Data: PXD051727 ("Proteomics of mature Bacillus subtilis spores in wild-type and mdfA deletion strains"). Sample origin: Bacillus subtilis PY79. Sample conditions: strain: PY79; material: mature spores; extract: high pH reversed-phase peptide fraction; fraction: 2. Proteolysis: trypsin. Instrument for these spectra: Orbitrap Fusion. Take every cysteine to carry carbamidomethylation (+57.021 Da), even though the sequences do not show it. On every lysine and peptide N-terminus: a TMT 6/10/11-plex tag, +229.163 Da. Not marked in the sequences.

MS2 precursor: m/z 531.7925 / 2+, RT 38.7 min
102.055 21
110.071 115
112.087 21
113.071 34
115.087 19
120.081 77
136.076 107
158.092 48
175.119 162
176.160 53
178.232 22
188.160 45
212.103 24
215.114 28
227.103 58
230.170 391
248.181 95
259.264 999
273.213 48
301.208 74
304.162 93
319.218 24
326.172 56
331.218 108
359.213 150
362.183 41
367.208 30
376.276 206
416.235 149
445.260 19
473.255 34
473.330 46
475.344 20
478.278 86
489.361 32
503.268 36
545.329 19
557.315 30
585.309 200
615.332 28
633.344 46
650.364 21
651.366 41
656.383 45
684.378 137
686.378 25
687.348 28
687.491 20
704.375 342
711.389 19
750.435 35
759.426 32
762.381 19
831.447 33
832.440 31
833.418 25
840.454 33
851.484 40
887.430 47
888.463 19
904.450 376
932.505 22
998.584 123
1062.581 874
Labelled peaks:
imm(E)	102.055
imm(R-NH3)	112.087
imm(F)	120.081
y1-NH3	158.092
y1	175.119
y2-NH3	215.114
tag ion	230.170
y5++	304.162
int PEV	326.172
a1	331.218
b1	359.213
y3-NH3	362.183
y4	478.278
a3	557.315
b3	585.309
a4	656.383
b4	684.378
y6-NH3	687.348
y6	704.375
b5	831.447
b6	888.463
precursor	1062.581
Best candidate: EPEVFGR
Confidence: almost certain
Molecular formula: C45[13C]4H76N11[15N]O14 | Error: -0.4 ppm | Intensity explained: 48% | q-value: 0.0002 | Protein's organism: Bacillus subtilis | Measured neutral mass: 1061.570 Da | Order taken from the database: none